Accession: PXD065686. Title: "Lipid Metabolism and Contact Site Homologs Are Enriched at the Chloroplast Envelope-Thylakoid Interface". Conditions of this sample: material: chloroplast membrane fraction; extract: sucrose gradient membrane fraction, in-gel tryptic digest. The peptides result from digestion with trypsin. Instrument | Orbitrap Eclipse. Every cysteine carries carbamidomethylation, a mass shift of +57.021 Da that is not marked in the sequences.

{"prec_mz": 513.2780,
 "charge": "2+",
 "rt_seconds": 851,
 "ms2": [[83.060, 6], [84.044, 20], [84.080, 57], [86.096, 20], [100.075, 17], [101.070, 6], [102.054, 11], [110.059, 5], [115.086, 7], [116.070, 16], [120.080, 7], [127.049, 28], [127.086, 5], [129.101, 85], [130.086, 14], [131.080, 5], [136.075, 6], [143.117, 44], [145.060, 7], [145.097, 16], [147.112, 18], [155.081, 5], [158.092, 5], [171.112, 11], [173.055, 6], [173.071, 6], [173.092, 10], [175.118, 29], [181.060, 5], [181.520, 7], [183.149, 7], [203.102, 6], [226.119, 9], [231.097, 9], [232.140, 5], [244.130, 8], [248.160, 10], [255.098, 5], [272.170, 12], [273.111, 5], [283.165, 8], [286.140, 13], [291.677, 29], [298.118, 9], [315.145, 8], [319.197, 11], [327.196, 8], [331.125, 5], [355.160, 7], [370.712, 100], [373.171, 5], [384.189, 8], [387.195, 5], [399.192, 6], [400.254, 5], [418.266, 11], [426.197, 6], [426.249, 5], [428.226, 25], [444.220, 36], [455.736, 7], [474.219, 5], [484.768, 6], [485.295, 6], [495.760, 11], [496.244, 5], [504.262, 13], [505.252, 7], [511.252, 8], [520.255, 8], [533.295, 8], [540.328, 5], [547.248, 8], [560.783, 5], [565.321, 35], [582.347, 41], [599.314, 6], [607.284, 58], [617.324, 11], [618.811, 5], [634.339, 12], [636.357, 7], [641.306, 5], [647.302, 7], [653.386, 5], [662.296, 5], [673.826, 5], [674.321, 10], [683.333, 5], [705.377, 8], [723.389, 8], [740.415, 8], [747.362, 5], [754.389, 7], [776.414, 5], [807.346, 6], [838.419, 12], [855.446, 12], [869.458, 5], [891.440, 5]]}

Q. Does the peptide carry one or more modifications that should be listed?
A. Yes; deamidation on N3.

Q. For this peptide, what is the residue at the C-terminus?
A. That is arginine (R).

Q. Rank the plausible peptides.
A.
1. GLN(+0.98)SAPGRPR (0.99)

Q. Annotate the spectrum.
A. 175.118 = y1, 272.170 = y2, 485.295 = y4, 582.347 = y5, 291.677 = y5^2, 653.386 = y6, 327.196 = y6^2, 740.415 = y7, 370.712 = y7^2, 855.446 = y8, 428.226 = y8^2, 484.768 = y9^2, 171.112 = b2, 286.140 = b3, 373.171 = b4, 754.389 = b8, 158.092 = y1-NH3, 565.321 = y5-NH3, 283.165 = y5-NH3^2, 636.357 = y6-NH3, 723.389 = y7-NH3, 838.419 = y8-NH3, 355.160 = b4-H2O, 426.197 = b5-H2O, 143.117 = a2, 226.119 = int APG, 86.096 = immonium L/I

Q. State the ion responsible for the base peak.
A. You are looking at y7^2 at m/z 370.712, which corresponds to the last 7 residues (SAPGRPR), charge 2+.

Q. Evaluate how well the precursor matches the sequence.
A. Theoretical m/z 513.2780; mass error +0.1 ppm.

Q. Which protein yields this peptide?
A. peptidylprolyl isomerase (KIW84_075613, A0A9D4VVT5, Pisum sativum), residues 199 to 208.

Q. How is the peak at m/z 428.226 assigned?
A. At m/z 428.226: y8^2, corresponding to the last 8 residues (NSAPGRPR), charge 2+.